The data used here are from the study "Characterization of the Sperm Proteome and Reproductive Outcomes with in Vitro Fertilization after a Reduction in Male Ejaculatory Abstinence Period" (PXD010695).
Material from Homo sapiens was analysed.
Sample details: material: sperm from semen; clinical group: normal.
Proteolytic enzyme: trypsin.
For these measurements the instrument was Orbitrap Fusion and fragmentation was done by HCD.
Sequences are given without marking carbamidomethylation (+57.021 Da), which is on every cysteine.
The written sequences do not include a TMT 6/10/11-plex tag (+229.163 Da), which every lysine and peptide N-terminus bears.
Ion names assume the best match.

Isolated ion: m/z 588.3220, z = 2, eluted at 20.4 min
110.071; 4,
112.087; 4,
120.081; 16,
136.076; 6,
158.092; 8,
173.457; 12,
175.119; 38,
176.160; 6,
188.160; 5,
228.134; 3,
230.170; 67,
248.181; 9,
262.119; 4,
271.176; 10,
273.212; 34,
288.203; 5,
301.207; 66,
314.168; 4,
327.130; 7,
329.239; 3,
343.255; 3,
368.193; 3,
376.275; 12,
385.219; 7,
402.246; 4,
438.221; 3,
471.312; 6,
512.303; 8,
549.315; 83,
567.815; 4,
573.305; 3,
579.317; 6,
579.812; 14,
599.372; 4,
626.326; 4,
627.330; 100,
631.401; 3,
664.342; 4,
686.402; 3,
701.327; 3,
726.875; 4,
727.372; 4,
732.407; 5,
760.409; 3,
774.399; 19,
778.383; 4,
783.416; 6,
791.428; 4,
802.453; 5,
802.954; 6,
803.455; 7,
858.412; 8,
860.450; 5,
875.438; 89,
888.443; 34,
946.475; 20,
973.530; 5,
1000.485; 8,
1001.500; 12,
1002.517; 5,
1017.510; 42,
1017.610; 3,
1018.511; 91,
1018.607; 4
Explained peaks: 112.087 -> immonium R-NH3, 120.081 -> immonium F, 158.092 -> y(1)-NH3+, 175.119 -> y(1)+, 228.134 -> int. NL, 230.170 -> cleaved tag, 262.119 -> int. FN, 271.176 -> y(2)-NH3+, 273.212 -> a(1)+, 288.203 -> y(2)+, 301.207 -> b(1)+, 327.130 -> int. PND, 385.219 -> y(3)-NH3+, 402.246 -> y(3)+, 438.221 -> y(7)++, 512.303 -> b(3)+, 549.315 -> y(4)+, 579.317 -> parent-H2O++, 579.812 -> parent-NH3++, 627.330 -> b(4)+, 664.342 -> y(5)+, 701.327 -> int. PNDFNL, 774.399 -> b(5)+, 778.383 -> y(6)+, 858.412 -> y(7)-NH3+, 860.450 -> a(6)+, 875.438 -> y(7)+, 888.443 -> b(6)+
Sequences that fit:
#1 APNDFNLR	0.99
Modifications: only the fixed ones
Calculated mass: 1174.6298 Da
Mass error: -0.3 ppm
Species: Homo sapiens